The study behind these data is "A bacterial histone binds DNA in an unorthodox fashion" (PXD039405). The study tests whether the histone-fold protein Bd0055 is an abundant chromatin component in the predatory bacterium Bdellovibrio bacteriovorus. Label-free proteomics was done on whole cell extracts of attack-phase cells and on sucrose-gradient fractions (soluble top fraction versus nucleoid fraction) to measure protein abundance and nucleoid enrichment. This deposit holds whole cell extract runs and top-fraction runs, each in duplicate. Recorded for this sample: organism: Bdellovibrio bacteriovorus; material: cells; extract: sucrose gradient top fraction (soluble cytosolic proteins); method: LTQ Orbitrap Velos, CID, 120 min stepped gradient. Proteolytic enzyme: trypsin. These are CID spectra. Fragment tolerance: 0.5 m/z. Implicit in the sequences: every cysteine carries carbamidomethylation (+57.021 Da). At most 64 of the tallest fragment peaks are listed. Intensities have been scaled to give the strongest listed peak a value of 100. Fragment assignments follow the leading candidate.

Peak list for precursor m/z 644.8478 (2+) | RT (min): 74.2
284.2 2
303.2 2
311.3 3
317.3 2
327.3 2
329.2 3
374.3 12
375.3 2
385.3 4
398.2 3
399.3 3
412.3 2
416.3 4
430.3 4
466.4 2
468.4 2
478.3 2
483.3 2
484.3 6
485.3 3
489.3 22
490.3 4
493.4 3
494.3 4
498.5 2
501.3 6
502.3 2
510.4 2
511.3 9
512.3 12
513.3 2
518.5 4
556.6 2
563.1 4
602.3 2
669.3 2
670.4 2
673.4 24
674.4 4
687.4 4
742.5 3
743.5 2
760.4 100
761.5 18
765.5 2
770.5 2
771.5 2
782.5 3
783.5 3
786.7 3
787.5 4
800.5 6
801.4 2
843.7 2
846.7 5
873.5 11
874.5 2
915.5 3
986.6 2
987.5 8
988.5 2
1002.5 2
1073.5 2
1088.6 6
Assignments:
ion	m/z
y2 +QR	303.2
y3 +A	374.3
y4 +N(deam)	489.3
y5 +L	602.3
y6 +A	673.4
y7 +S	760.4
y8 +I	873.5
y9 +N	987.5
y9²⁺	494.3
y10 +T	1088.6
b4	416.3
b7 +ISA	687.4
b8 +L	800.5
b9 +N(deam)	915.5
b10 +A	986.6
y7-H2O	742.5
b3-H2O	284.2
b4-H2O	398.2
b5-H2O	511.3
b5-NH3	512.3
b7-H2O	669.3
b7-NH3	670.4
b8-H2O	782.5
b8-NH3	783.5
a5	501.3
y3 13C	375.3
y4 13C	490.3
b5-NH3 13C	513.3
y6 13C	674.4
y7 13C	761.5
b8 13C	801.4
y8 13C	874.5
y9 13C	988.5
Hits:
1. VTTNISALN(deam)AQR	0.75
2. VTTNISAIN(deam)AQR	0.25
I/L variants: identical fragment masses.
Observed mass: 1287.681 Da